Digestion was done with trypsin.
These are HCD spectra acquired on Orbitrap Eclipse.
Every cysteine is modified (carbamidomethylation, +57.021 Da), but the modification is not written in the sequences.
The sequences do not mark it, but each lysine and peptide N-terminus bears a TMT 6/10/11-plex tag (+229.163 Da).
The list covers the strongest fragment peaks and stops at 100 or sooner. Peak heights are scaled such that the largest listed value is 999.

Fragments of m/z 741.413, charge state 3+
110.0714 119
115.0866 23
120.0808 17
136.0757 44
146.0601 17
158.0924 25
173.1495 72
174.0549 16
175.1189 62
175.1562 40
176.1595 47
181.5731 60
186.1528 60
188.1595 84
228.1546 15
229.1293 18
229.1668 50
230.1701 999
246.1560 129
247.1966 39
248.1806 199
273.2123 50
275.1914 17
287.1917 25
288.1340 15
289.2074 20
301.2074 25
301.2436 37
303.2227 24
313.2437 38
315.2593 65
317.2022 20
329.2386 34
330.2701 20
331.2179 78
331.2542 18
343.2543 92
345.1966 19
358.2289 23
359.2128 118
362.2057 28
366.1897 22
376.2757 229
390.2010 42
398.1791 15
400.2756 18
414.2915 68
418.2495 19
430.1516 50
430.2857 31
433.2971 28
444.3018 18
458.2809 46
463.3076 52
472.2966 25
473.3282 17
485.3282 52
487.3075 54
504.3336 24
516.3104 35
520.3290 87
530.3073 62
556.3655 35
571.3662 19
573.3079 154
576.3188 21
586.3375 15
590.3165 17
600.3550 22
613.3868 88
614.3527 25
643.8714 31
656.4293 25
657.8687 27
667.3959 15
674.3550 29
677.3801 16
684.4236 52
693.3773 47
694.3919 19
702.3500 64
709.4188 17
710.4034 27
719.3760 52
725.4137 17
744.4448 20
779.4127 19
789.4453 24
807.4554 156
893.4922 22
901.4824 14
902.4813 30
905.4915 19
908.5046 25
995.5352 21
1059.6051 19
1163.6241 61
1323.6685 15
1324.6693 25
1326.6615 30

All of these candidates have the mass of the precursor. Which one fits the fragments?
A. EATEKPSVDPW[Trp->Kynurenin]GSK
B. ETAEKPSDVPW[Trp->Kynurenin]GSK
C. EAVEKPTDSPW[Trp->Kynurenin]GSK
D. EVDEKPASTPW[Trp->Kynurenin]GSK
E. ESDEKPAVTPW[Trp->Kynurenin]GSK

EVDEKPASTPW[Trp->Kynurenin]GSK, candidate D. Series b and y, matched ions: 6 for A, 6 for B, 6 for C, 16 for D and 8 for E.

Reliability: strong
Peak labels: 376.2757: y1; 463.3076: y2; 520.3290: y3; 710.4034: y4; 807.4554: y5; 908.5046: y6; 995.5352: y7; 1163.6241: y9; 359.2128: b1; 458.2809: b2; 573.3079: b3; 702.3500: b4; 1059.6051: b5; 530.3073: b5²⁺; 614.3527: b7²⁺; 657.8687: b8²⁺; 693.3773: y4-NH3; 789.4453: y5-H2O; 331.2179: a1; 430.2857: a2; 674.3550: a4; 613.3868: internal-KPAS; 230.1701: cleaved tag